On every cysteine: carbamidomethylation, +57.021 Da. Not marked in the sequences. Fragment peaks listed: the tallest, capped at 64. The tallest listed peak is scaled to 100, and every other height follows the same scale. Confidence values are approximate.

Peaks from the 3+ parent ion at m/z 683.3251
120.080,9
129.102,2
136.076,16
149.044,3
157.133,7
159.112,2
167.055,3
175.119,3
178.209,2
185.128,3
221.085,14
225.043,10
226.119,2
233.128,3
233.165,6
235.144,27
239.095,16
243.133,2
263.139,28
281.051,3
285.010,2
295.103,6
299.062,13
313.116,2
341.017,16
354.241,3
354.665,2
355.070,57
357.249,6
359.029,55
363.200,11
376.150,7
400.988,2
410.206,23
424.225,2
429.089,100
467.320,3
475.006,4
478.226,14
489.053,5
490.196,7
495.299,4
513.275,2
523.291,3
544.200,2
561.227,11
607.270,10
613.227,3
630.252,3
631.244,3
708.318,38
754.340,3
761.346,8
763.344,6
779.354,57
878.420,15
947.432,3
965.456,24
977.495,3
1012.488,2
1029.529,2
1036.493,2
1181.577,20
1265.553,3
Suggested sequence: YVFLPYDNASVATEDTSR
Confidence: 0.99
Other possibilities: none
Mods: none
Formula: C91H134N22O32
Calculated mass: 2046.9535 Da
Precursor mass error: +0.0 ppm
Intensity explained: 44%
Backbone bonds with an ion: 13 of 17
From protein: Fatty acid synthase (LOC113498344, A0A7E5W0P0)
Position in protein: 1124-1141
Observed mass: 2046.953 Da
Ion assignments:
- y1, 175.119
- y3, 363.200
- y4, 478.226
- y5, 607.270
- y6, 708.318
- y6²⁺, 354.665
- y7, 779.354
- y8, 878.420
- y9, 965.456
- y10, 1036.493
- y12, 1265.553
- y14²⁺, 763.344
- b2, 263.139
- b3, 410.206
- b4, 523.291
- b8, 1012.488
- y7-H2O, 761.346
- y14-H2O²⁺, 754.340
- a2, 235.144
- a4, 495.299
- internal-PYD, 376.150
- internal-PYDN, 490.196
- imm F, 120.080
- imm Y, 136.076

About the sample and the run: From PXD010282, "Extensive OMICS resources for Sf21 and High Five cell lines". The study's record names Spodoptera frugiperda and Trichoplusia ni. Protease used: trypsin. Fragment peaks have been charge-reduced to 1+ wherever their charge could be determined.